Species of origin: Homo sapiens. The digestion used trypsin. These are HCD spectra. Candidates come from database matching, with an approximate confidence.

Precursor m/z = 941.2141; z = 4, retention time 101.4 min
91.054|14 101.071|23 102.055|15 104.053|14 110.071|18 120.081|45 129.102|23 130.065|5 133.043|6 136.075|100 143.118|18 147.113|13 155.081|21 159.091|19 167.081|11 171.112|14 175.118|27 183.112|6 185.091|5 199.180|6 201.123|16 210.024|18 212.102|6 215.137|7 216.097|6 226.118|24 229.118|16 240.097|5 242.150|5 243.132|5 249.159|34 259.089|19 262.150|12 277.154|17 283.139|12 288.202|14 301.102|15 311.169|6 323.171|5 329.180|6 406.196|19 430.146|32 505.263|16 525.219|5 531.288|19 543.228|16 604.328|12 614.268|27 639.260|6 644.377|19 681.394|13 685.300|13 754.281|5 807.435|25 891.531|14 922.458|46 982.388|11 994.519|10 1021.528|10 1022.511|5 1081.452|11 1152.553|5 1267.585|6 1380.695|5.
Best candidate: YLEVVLNTLQQASQAQVDKSDYDMVDYLNELR picked at isotope +1
Reliability: low
Close rivals: YLEVVLN[Deamidated]TLQQASQAQVDKSDYDMVDYLNELR - very low; YLEVVLNTLQ[Deamidated]QASQAQVDKSDYDMVDYLNELR - very low; YLEVVLNTLQQ[Deamidated]ASQAQVDKSDYDMVDYLNELR - very low
Measured neutral mass: 3760.827 Da (M+1 peak)
Fragment ions, taking the likeliest candidate: 136.075 imm(Y), 922.458 y7, 249.159 a2, 175.118 y1, 807.435 y6, 101.071 imm(Q), 644.377 y5, 531.288 y4, 406.196 b3, 277.154 b2, 505.263 b4, 102.055 imm(E), 288.202 y2, 104.053 imm(M), 604.328 b5, 1021.528 y8, 1267.585 y10, 311.169 int. LNT-H2O, 329.180 int. LNT, 1152.553 y9